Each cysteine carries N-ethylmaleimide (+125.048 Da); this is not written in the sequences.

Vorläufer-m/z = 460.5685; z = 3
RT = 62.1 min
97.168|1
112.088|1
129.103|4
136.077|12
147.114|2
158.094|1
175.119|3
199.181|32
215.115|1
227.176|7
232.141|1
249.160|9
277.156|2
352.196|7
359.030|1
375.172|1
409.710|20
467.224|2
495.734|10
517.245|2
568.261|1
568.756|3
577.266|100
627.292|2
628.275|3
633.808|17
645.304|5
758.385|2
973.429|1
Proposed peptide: IIYGDDRESVGR - 99%
Modifications: none
Formula: C58H94N18O21
Calculated monoisotopic mass: 1378.6841 Da
Share of listed intensity explained: 91%
Organism: Drosophila melanogaster
Fragment ions: 175.119 [y1], 232.141 [y2], 352.196 [y6^2], 409.710 [y7^2], 467.224 [y8^2], 495.734 [y9^2], 577.266 [y10^2], 633.808 [y11^2], 227.176 [b2], 158.094 [y1-NH3], 215.115 [y2-NH3], 973.429 [y9-NH3], 568.261 [y10-H2O^2], 568.756 [y10-NH3^2], 199.181 [a2], 249.160 [IY-CO internal], 277.156 [IY internal], 112.088 [R-NH3 immonium], 136.077 [Y immonium]

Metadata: The origin of the sample is Drosophila melanogaster. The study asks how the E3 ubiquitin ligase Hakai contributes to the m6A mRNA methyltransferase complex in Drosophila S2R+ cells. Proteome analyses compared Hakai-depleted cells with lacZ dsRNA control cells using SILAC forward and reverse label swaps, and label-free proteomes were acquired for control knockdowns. Sample details: strain: S2R+; material: cells; genotype: control knockdown (lacZ dsRNA). Digestion was done with trypsin. The peptide ions were fragmented by HCD; the mass spectrometer was Q Exactive Plus.